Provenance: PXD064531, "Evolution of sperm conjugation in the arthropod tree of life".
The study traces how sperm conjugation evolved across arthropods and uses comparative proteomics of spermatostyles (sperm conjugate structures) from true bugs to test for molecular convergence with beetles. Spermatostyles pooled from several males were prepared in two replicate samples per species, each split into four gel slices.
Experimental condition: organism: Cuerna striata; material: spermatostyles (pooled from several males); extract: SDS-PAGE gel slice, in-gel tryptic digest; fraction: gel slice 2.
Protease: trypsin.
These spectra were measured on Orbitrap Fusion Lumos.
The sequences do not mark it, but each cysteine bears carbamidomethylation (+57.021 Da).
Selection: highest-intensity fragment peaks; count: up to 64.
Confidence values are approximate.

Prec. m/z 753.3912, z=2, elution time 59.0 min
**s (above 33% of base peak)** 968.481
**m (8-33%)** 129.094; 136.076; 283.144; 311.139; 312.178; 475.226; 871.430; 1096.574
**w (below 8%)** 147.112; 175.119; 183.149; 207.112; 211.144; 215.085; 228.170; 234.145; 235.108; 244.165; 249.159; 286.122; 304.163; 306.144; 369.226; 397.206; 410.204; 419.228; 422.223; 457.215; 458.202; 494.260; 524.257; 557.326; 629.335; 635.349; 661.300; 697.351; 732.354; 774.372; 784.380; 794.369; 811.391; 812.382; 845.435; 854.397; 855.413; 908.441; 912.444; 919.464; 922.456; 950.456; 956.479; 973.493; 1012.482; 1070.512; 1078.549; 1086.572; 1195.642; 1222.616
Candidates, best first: {"YFVKPPLADQGDR": "99%"}
Formula: C69H104N18O20
Calculated monoisotopic mass: 1504.7674 Da
Precursor mass error: +0.3 ppm
Explained intensity: 70%
Source protein: Dynein regulatory complex subunit 7 (g.12606, A0A1B6EYQ7)
Protein positions: 336-348
Measured neutral mass: 1504.768 Da
Order taken from the database: Y1-F2, L7-D9, Q10-D12
Peaks accounted for: 968.481: y9, 311.139: b2, 283.144: a2, 871.430: y8, 475.226: y4, 1096.574: y10, 136.076: Imm-Y, 175.119: y1, 228.170: internal VK, 950.456: y9-H2O, 1195.642: y11, 774.372: y7, 494.260: internal PPLAD, 183.149: internal PL-CO, 410.204: b3, 211.144: internal PL, 635.349: b5, 458.202: y4-NH3, 457.215: y4-H2O, 854.397: y8-NH3, 397.206: internal PLAD
Probably co-isolated: AYALIQIAHPDHR/2 at m/z 752.91, with 235.108: b2, 306.144: b3, 312.178: y2, 419.228: b4, 524.257: y4, 732.354: y6, 845.435: y7, 973.493: y8